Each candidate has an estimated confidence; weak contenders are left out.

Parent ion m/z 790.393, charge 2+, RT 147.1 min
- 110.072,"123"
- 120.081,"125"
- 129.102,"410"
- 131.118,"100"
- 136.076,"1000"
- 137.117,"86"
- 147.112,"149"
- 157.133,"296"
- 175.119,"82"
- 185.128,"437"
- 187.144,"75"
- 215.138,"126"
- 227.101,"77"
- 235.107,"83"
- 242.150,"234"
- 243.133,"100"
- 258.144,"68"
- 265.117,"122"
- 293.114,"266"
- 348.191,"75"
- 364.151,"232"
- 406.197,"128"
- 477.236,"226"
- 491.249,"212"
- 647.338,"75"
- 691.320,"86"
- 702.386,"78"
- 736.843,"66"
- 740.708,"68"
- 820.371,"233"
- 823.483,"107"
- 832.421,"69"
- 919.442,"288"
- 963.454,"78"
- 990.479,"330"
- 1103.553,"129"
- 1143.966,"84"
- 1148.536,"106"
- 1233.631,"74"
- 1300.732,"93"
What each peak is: [(129.102, "y1-H2O"), (136.076, "imm Y"), (147.112, "y1"), (157.133, "a2"), (185.128, "b2"), (215.138, "Q(deam)L-CO internal"), (235.107, "AY internal"), (243.133, "Q(deam)L internal"), (258.144, "y2-NH3"), (265.117, "YQ(deam)-CO internal"), (293.114, "YQ(deam) internal"), (348.191, "b3"), (364.151, "AYQ(deam) internal"), (406.197, "YQ(deam)L internal"), (477.236, "b4"), (491.249, "y4"), (691.320, "y6"), (820.371, "y7"), (919.442, "y8"), (990.479, "y9"), (1103.553, "y10")]
Candidate: IAYQ(deam)LAVEAESEQK
How sure: 99%
Mods: deamidation on Q4
Monoisotopic mass: 1578.7777 Da
Bonds covered: 9 of 13
Protein's organism: Homo sapiens
Observed mass: 1578.771 Da

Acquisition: The sample was taken from Homo sapiens. Conditions of this sample: method: SILAC spike-in standard, Q Exactive LC-MS/MS. Protease: trypsin. The experiment used HCD for fragmentation.